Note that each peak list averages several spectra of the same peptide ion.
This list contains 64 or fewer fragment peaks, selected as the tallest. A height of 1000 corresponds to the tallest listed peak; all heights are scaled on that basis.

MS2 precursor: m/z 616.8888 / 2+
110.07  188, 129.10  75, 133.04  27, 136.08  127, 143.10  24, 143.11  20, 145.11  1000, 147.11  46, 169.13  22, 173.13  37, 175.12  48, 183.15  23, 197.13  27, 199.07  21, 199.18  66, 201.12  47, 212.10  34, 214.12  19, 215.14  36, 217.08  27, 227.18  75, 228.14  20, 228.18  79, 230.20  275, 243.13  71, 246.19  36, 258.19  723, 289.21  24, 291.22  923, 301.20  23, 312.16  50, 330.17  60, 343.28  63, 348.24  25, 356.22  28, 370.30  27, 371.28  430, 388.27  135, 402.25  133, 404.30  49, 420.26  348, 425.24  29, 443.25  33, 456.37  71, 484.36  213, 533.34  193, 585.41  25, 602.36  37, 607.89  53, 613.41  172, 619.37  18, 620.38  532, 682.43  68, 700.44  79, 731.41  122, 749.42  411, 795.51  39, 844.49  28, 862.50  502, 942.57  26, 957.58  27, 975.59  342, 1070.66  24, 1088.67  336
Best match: [iTRAQ4plex]-LILESLEK[iTRAQ4plex] (favoured, 80%); [iTRAQ4plex]-LLIESLEK[iTRAQ4plex] (outside chance, 15%)
Fragment matches (first sequence): 145.11 cleaved tag, 173.13 internal-SL-CO, 199.07 internal-ES-H2O, 199.18 internal-IL-CO, 201.12 internal-SL, 215.14 internal-LE-CO, 217.08 internal-ES, 227.18 internal-IL, 230.20 a1, 243.13 internal-LE, 258.19 b1, 291.22 y1, 312.16 internal-LES-H2O, 330.17 internal-LES, 343.28 a2, 356.22 internal-ILE, 371.28 b2, 402.25 y2-H2O, 420.26 y2, 443.25 internal-ILES, 456.37 a3, 484.36 b3, 533.34 y3, 585.41 a4, 602.36 y4-H2O, 607.89 parent-H2O 2+, 613.41 b4, 620.38 y4, 682.43 b5-H2O, 700.44 b5, 731.41 y5-H2O, 749.42 y5, 795.51 b6-H2O, 844.49 y6-H2O, 862.50 y6, 942.57 b7, 957.58 y7-H2O, 975.59 y7

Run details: Sample from Plasmodium falciparum. Fragmentation = HCD.